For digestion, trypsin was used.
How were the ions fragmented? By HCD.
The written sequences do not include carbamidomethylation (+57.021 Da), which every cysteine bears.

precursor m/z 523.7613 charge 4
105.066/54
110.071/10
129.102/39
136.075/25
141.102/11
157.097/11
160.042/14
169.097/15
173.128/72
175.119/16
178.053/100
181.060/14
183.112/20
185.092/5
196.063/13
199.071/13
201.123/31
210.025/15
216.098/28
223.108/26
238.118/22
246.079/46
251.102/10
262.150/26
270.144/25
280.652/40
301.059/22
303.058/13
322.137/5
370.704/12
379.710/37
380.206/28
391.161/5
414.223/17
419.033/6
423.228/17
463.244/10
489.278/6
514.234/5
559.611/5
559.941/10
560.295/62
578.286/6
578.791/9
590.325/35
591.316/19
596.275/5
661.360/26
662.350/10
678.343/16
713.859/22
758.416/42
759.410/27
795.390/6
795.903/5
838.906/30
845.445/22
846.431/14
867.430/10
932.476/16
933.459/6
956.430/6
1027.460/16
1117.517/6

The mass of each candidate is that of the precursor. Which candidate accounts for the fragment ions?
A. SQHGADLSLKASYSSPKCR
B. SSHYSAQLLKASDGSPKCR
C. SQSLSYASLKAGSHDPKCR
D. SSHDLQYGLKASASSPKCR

Answer: C
Matched b and y fragment ions: 5 for A, 4 for B, 14 for C and 4 for D.

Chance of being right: 99%
Fragment ions: [(175.119, "y1"), (463.244, "y3"), (560.295, "y4"), (280.652, "y4²⁺"), (956.430, "y8"), (1027.460, "y9"), (514.234, "y9²⁺"), (578.286, "y10²⁺"), (678.343, "y12²⁺"), (713.859, "y13²⁺"), (795.390, "y14²⁺"), (838.906, "y15²⁺"), (559.611, "y15³⁺"), (216.098, "b2"), (199.071, "b2-NH3"), (322.137, "internal-SYA"), (110.071, "Imm-H"), (136.075, "Imm-Y"), (559.941, "y15³⁺+i")]